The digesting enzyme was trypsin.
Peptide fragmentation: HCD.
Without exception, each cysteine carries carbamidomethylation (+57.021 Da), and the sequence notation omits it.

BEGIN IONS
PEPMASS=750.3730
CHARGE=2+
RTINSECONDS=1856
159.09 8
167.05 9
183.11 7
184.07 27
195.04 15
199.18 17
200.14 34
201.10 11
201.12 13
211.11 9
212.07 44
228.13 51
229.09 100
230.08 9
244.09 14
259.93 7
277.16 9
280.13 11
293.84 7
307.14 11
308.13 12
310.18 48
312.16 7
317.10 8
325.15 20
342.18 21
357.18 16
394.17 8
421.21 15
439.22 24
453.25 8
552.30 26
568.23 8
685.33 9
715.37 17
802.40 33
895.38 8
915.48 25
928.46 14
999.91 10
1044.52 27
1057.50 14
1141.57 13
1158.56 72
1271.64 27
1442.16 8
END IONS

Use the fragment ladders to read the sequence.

At charge 2+, a precursor m/z of 750.3730 gives a neutral mass of 1498.731 Da.

y series, read from the C-terminus, beginning at water plus a proton (19.018):
y2 310.18: +291.16 = a gap (could be K + Y, in either order)
y3 439.22: +129.04 = E
y4 552.30: +113.08 = L/I
y5 715.37: +163.07 = Y
y6 802.40: +87.03 = S
y7 915.48: +113.08 = L/I
y8 1044.52: +129.04 = E
y9 1158.56: +114.04 = N
y10 1271.64: +113.08 = L/I
Delta (MH+ - last y): 228.10 = a gap (could be D + L/I, or E + V, or M + P, or N + N, in either order)

b series from the N-terminal end, starting value H+ (1.007):
b2 229.09: +228.08 = a gap (could be M + P, or N + N, in either order)
b3 342.18: +113.09 = L/I

These singly charged ions give only part of the sequence: [228.08 Da]LNELSYLE[291.16 Da]. L is written for L/I.

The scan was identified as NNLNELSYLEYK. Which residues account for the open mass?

228.08: NN, 228.086 by calculation
291.16: YK, 291.158 by calculation
Peptide mass: 1498.730 Da (calculated).

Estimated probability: 99%
Marked peaks: 183.11 -> internal LS-H2O, 200.14 -> internal NL-CO, 201.10 -> a(2), 201.12 -> internal LS, 212.07 -> b(2)-NH3, 228.13 -> internal NL, 229.09 -> b(2), 244.09 -> internal NE, 277.16 -> internal YL, 310.18 -> y(2), 325.15 -> b(3)-NH3, 342.18 -> b(3), 357.18 -> internal LNE, 421.21 -> y(3)-H2O, 439.22 -> y(3), 552.30 -> y(4), 568.23 -> b(5)-NH3, 715.37 -> y(5), 802.40 -> y(6), 915.48 -> y(7), 1044.52 -> y(8), 1158.56 -> y(9), 1271.64 -> y(10)